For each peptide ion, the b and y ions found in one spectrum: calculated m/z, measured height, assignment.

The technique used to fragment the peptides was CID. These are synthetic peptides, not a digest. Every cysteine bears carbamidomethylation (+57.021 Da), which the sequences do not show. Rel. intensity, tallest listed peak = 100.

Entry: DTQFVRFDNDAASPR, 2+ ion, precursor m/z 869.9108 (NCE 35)
272.172 1 y2
359.204 1 y3
492.209 2 b4
501.278 41 y5
616.305 1 y6
624.310 1 y11 2+
697.844 2 y12 2+
730.348 25 y7
747.378 3 b6
761.873 1 y13 2+
812.397 100 y14 2+
845.375 4 y8
894.447 6 b7
992.443 8 y9
1009.474 28 b8
1123.517 9 b9
1238.544 42 b10
1309.581 2 b11
1380.618 3 b12
1467.650 4 b13

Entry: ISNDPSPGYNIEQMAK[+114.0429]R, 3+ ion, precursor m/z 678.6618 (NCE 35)
201.123 3 b2
315.166 2 b3
374.200 1 y5 2+
417.257 5 y2
430.193 34 b4
438.721 1 y6 2+
488.294 9 y3
495.263 2 y7 2+
527.246 2 b5
552.285 4 y8 2+
614.278 12 b6
619.334 8 y4
662.327 5 y10 2+
711.331 41 b7
747.393 11 y5
754.370 9 y12 2+
768.352 1 b8
802.896 100 y13 2+
860.410 24 y14 2+
876.436 10 y6
917.431 24 y15 2+
930.433 3 b16 2+
931.416 3 b9
960.947 13 y16 2+
989.520 1 y7
1045.458 3 b10
1158.543 2 b11
1287.585 1 b12

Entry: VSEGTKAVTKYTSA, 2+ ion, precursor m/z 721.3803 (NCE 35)
278.135 5 y3
316.150 4 b3
373.172 3 b4
385.208 3 y7 2+
386.714 1 b8 2+
420.727 4 y8 2+
437.237 3 b9 2+
441.198 10 y4
474.219 6 b5
484.774 6 y9 2+
501.285 5 b10 2+
535.298 9 y10 2+
563.809 31 y11 2+
569.293 34 y5
582.817 55 b11 2+
602.314 19 b6
628.330 52 y12 2+
633.340 100 b12 2+
670.341 56 y6
671.846 43 y13 2+
673.352 34 b7
676.856 90 b13 2+
769.409 26 y7
772.420 53 b8
840.446 49 y8
873.468 29 b9
968.541 26 y9
1001.563 42 b10
1069.589 6 y10
1126.610 12 y11
1164.626 25 b11
1255.653 9 y12
1265.674 3 b12

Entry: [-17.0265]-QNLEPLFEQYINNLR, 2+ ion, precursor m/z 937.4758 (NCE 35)
288.203 2 y2
339.166 7 b3
402.246 6 y3
468.209 8 b4
516.289 10 y4
525.272 3 y8 2+
565.262 12 b5
598.807 5 y9 2+
629.373 15 y5
655.349 6 y10 2+
678.346 27 b6
703.875 100 y11 2+
768.396 16 y12 2+
792.436 26 y6
824.938 37 y13 2+
825.414 22 b7
881.960 5 y14 2+
920.495 62 y7
954.457 8 b8
1049.537 32 y8
1082.515 4 b9
1196.606 16 y9
1245.579 14 b10
1309.690 3 y10
1358.663 10 b11
1406.743 20 y11
1472.706 4 b12
1586.749 5 b13
1699.833 11 b14

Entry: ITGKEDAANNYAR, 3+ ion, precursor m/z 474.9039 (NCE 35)
215.139 5 b2
246.156 3 y2
319.156 4 y5 2+
354.675 2 y6 2+
358.185 1 b7 2+
393.703 4 b8 2+
409.219 6 y3
447.707 2 y8 2+
450.725 100 b9 2+
507.746 3 b10 2+
523.262 6 y4
589.278 3 b11 2+
604.786 22 y11 2+
637.305 7 y5
644.325 1 b6
655.310 16 y12 2+
715.362 3 b7
786.399 4 b8

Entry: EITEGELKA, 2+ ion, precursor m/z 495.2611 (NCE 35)
218.150 47 y2
230.642 20 y4 2+
243.134 27 b2
259.153 3 y5 2+
323.674 7 y6 2+
331.234 87 y3
344.182 7 b3
374.198 83 y7 2+
430.740 17 y8 2+
450.737 67 b8 2+
460.277 33 y4
473.224 70 b4
517.298 100 y5
530.246 7 b5
646.341 37 y6
659.288 37 b6
747.388 83 y7
772.372 27 b7
900.467 7 b8

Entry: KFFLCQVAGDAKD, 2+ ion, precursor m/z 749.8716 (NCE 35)
262.140 9 y2
276.171 3 b2
333.177 29 y3
423.239 3 b3
448.204 6 y4
505.225 24 y5
536.323 15 b4
576.262 32 y6
583.787 6 b10 2+
619.305 6 b11 2+
675.331 15 y7
683.353 100 b12 2+
685.824 15 y12 2+
696.354 21 b5
803.389 6 y8
824.412 9 b6
923.481 44 b7
963.420 35 y9
994.518 38 b8
1051.539 15 b9
1076.504 26 y10
1166.566 88 b10
1223.573 35 y11
1237.603 65 b11
1370.641 41 y12

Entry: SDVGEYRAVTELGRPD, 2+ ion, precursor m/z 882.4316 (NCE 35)
557.304 6 y5
638.836 15 y11 2+
731.868 1 y13 2+
767.386 10 b14 2+
781.402 100 y14 2+
787.394 3 y7
807.363 2 b7
815.913 3 b15 2+
838.916 2 y15 2+
957.500 4 y9
977.469 1 b9
1207.559 5 b11

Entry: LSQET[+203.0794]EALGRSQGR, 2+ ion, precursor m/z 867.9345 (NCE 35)
329.182 1 b3
360.199 5 y3
422.741 32 y8 2+
447.231 30 y4
458.225 4 b4
487.262 7 y9 2+
603.332 2 y5
639.326 100 y10 2+
644.823 10 b10 2+
660.354 10 y6
688.339 20 b11 2+
703.847 9 y11 2+
752.368 3 b12 2+
762.352 1 b5
767.876 52 y12 2+
773.438 7 y7
811.392 13 y13 2+
844.475 66 y8
973.517 4 y9
1075.515 2 b8
1277.644 2 y10
1288.638 13 b10
1375.670 30 b11
1503.729 2 b12
1534.746 2 y12
1560.750 18 b13

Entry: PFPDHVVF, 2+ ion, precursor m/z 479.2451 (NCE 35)
166.086 16 y1
245.128 27 b2
265.155 38 y2
297.637 3 b5 2+
347.171 49 b6 2+
357.184 1 y6 2+
396.706 100 b7 2+
430.719 3 y7 2+
457.208 10 b4
501.282 2 y4
594.267 8 b5
693.336 26 b6
713.362 68 y6
792.404 16 b7
860.430 2 y7